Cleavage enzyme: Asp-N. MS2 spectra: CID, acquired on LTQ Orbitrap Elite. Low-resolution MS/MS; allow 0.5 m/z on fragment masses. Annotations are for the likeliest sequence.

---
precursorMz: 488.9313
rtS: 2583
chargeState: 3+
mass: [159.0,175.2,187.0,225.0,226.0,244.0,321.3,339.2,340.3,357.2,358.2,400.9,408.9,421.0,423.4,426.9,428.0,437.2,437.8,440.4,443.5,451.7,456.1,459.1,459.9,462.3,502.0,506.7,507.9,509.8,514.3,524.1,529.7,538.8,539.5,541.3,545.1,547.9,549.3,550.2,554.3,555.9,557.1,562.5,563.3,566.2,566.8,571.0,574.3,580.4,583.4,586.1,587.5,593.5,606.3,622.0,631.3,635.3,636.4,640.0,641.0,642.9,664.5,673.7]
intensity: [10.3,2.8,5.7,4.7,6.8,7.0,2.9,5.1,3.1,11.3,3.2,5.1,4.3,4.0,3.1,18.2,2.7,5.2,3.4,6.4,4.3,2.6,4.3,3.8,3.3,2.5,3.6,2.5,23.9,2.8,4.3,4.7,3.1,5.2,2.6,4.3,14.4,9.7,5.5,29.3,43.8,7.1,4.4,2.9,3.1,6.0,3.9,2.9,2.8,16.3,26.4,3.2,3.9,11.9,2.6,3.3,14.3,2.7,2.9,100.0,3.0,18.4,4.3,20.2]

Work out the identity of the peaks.
549.3: y5+, 606.3: y6+ +G, 547.9: y10++, 583.4: y11++ +A, 640.0: y12++ +I, 426.9: y12+++, 187.0: b2+ +SV, 673.7: b13++, 159.0: a2+, 631.3: y12-NH3++ or y12-H2O++

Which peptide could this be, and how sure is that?
SVIAHVDHGKSTLT
Estimated confidence: 0.99
Also possible: n/a

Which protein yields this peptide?
Elongation factor 2 (eft201, O14460), residues 23 to 36.

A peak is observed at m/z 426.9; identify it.
m/z 426.9, ion y12+++, the last 12 residues (IAHVDHGKSTLT), charge 3+.

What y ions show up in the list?
y5, y6, y10, y11 and y12.